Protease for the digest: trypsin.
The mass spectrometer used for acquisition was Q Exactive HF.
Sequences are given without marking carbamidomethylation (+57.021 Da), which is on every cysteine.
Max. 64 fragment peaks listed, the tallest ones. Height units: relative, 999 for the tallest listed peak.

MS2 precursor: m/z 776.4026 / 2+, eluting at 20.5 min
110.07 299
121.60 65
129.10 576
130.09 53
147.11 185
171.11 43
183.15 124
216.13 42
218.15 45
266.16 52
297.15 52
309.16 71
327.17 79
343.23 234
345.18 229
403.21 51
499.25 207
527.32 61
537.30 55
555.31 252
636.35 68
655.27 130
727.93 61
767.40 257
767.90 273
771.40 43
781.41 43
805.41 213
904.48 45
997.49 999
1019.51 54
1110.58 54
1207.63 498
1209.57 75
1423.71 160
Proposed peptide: KSEPIPEANNEPVK - 99%
PTMs: none | Molecular formula: C67H110N18O24 | Precursor mass error: -2.2 ppm | Intensity explained: 78% | Cleavages seen: 8 of 13 | Observed mass: 1550.791 Da
Peaks accounted for:
110.07 299 none
121.60 65 none
129.10 576 y1-H2O
130.09 53 y1-NH3
147.11 185 y1
171.11 43 none
183.15 124 none
216.13 42 b2
218.15 45 none
266.16 52 none
297.15 52 none
309.16 71 none
327.17 79 b3-H2O
343.23 234 y3
345.18 229 b3
403.21 51 none
499.25 207 y9^2
527.32 61 a5
537.30 55 b5-H2O
555.31 252 b5
636.35 68 none
655.27 130 int PEANNE
727.93 61 none
767.40 257 prec-H2O^2
767.90 273 prec-NH3^2
771.40 43 y7
781.41 43 b7
805.41 213 none
904.48 45 none
997.49 999 y9
1019.51 54 none
1110.58 54 y10
1207.63 498 y11
1209.57 75 b11
1423.71 160 y13